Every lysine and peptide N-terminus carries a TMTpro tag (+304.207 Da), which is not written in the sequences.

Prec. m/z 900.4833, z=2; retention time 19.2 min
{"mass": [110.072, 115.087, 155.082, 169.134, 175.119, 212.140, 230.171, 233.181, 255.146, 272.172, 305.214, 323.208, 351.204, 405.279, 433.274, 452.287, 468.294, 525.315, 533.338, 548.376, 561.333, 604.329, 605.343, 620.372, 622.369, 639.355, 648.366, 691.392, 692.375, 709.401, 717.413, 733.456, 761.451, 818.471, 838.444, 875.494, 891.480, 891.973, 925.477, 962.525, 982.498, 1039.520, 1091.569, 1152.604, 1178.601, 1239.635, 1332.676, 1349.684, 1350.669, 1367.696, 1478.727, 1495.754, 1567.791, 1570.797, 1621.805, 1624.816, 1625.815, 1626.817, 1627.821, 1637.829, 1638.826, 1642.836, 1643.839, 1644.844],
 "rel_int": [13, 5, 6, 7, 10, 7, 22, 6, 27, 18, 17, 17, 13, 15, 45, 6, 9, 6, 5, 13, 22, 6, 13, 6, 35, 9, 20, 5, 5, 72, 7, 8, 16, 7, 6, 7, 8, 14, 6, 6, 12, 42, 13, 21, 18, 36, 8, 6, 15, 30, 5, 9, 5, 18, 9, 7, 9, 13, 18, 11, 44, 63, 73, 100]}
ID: QQSLGGSESPGPVPR (99%)
Modified residues: only the fixed ones
Precursor error: +1.2 ppm
Matched intensity: 56%
Bonds covered: 13 of 14
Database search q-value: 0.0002
Taxon: Mus musculus
Order not shown by the fragments: P12-V13
Assigned peaks:
y_1 +R: 175.119
y_2 +P: 272.172
y_4 +PV: 468.294
y_5 +G: 525.315
y_6 +P: 622.369
y_7 +S: 709.401
y_8 +E: 838.444
y_9 +S: 925.477
y_10 +G: 982.498
y_11 +G: 1039.520
y_12 +L: 1152.604
y_13 +S: 1239.635
y_14 +Q: 1367.696
b_1 +Q: 433.274
b_2 +Q: 561.333
b_3 +S: 648.366
b_4 +L: 761.451
b_5 +G: 818.471
b_6 +G: 875.494
b_7 +S: 962.525
b_8 +E: 1091.569
b_9 +S: 1178.601
b_11 +PG: 1332.676
y_2-NH3: 255.146
y_6-NH3: 605.343
y_7-H2O: 691.392
y_7-NH3: 692.375
y_14-H2O: 1349.684
y_14-NH3: 1350.669
a_1: 405.279
a_2: 533.338
a_3: 620.372
a_4: 733.456
p-H2O^2: 891.480
p-NH3^2: 891.973
int PG: 155.082
int PGPV: 351.204
intact tag: 305.214

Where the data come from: Species: Mus musculus. The study examines how protein solubility changes in mouse liver with age, profiling soluble and insoluble (insolubilome) protein fractions. Liver tissue fractions from mice of different ages were TMT 18-plex labelled, pooled and fractionated, so each run holds all conditions. Sample conditions: run type: fraction series; material: liver; fraction: 22. The enzyme used for digestion was trypsin. The peptide ions were fragmented by HCD; the mass spectrometer was Orbitrap Exploris 480.